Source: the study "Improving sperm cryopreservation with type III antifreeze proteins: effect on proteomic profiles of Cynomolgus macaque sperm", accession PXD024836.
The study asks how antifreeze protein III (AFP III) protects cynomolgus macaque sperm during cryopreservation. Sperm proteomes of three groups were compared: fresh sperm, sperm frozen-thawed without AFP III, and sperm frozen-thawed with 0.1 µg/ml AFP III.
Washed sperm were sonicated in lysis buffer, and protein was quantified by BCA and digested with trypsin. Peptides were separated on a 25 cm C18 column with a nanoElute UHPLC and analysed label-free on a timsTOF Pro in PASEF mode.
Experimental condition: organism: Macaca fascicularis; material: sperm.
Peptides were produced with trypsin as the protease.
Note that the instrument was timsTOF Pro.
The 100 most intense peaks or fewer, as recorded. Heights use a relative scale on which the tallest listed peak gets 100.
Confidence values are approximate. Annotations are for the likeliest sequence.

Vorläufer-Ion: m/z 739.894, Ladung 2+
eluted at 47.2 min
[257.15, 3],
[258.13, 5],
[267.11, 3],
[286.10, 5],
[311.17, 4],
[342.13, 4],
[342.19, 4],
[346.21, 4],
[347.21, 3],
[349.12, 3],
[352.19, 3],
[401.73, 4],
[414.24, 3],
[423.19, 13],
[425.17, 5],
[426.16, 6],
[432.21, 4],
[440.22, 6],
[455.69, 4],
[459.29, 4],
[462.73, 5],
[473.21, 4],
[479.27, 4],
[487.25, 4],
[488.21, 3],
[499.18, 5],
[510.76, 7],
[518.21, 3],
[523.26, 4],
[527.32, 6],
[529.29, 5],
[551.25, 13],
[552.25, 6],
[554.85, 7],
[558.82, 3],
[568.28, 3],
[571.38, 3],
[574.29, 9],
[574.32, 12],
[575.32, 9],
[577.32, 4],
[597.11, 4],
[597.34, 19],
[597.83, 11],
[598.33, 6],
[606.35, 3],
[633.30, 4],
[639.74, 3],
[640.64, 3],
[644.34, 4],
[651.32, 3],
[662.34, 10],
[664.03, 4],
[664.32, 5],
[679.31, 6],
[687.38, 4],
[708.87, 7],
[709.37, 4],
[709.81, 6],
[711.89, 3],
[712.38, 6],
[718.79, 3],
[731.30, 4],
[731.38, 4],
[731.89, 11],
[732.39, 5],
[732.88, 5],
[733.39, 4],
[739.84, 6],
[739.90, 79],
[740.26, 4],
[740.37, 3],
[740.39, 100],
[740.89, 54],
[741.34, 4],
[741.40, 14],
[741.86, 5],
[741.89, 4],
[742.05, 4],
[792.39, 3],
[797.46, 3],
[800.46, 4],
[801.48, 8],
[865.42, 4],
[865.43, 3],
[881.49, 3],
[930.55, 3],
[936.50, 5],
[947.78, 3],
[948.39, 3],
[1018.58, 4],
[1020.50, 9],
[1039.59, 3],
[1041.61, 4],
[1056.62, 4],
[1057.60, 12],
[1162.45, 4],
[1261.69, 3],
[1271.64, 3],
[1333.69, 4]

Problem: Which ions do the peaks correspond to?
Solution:
* 346.21 = y3
* 423.19 = b4
* 459.29 = y4
* 510.76 = b9 2+
* 523.26 = a5
* 551.25 = b5
* 574.32 = y5
* 575.32 = y5 isotope
* 597.34 = y10 2+
* 679.31 = b6
* 731.38 = precursor-NH3 2+
* 739.90 = precursor 2+
* 740.39 = precursor 2+ isotope
* 740.89 = precursor 2+ 2nd isotope
* 741.40 = precursor 2+ 3rd isotope
* 792.39 = b7
* 1020.50 = b9
* 1039.59 = y9-NH3
* 1056.62 = y9

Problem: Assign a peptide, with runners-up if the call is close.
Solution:
* GVEHQQLLDLAQK (0.99)

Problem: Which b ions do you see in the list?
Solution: b4, b5, b6, b7 and b9.